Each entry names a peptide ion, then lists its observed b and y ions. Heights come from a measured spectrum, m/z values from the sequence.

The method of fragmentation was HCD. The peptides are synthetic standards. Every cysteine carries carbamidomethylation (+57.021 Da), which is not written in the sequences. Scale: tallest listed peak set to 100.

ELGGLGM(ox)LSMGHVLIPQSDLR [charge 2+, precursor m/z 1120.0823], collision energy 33
175.119	17	y1
288.203	34	y2
357.177	3	b4
715.373	100	y6
828.457	16	y7
941.541	23	y8
1040.610	12	y9
1177.669	9	y10
1199.555	4	b12
1234.690	16	y11
1298.623	4	b13
1365.731	10	y12
1411.707	7	b14
1452.763	13	y13
1524.791	6	b15

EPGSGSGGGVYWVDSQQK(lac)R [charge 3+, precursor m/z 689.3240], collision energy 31
175.119	39	y1
227.103	4	b2
284.124	1	b3
359.696	1	y5(2+)
375.235	7	y2
417.209	8	y6(2+)
466.743	1	y7(2+)
503.294	12	y3
572.231	1	b7
629.253	1	b8
631.352	7	y4
686.274	5	b9
718.384	31	y5
776.381	1	y13(2+)
785.342	19	b10
833.411	100	y6
932.480	41	y7
948.406	22	b11
1118.559	11	y8
1134.485	6	b12

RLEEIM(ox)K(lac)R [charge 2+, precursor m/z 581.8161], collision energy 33
175.119	100	y1
270.192	10	b2
375.235	19	y2
399.235	34	b3
528.278	63	b4
635.354	21	y4
641.362	58	b5
764.397	21	y5
788.397	43	b6
893.440	19	y6
988.513	20	b7
1006.524	36	y7

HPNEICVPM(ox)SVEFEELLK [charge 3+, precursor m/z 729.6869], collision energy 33
147.113	100	y1
187.144	12	y3(2+)
235.119	40	b2
260.197	18	y2
373.281	15	y3
478.204	16	b4
591.289	27	b5
669.336	32	y11(2+)
778.435	28	y6
907.477	32	y7
1006.546	19	y8
1093.578	32	y9
1337.666	21	y11

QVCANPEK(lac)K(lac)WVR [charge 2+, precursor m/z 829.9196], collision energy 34
175.119	15	y1
228.134	10	b2
274.187	6	y2
460.267	10	y3
543.801	12	y7(2+)
660.383	10	y4
860.499	14	y5
989.541	7	y6
1086.594	100	y7
1200.637	29	y8
1271.674	23	y9

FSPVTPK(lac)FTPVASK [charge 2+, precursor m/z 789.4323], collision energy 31
147.113	15	y1
234.145	14	y2
235.108	16	b2
305.182	16	y3
332.160	8	b3
431.229	11	b4
475.271	5	y8(2+)
501.303	38	y5
523.798	45	y9(2+)
532.277	10	b5
539.284	1	b9(2+)
574.322	32	y10(2+)
602.351	16	y6
623.856	1	y11(2+)
629.329	1	b6
672.382	9	y12(2+)
715.898	1	y13(2+)
716.380	1	b13(2+)
749.419	16	y7
829.445	1	b7
949.535	8	y8
976.514	5	b8
1046.588	100	y9
1147.636	41	y10
1174.614	1	b10
1246.704	5	y11
1343.757	6	y12
1430.789	1	y13

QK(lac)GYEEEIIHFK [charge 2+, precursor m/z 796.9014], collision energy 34
147.113	36	y1
294.181	50	y2
329.182	39	b2
386.203	10	b3
431.240	100	y3
544.324	34	y4
657.408	19	y5
732.872	13	y11(2+)
786.451	16	y6
915.493	30	y7
1044.536	39	y8
1264.621	60	y10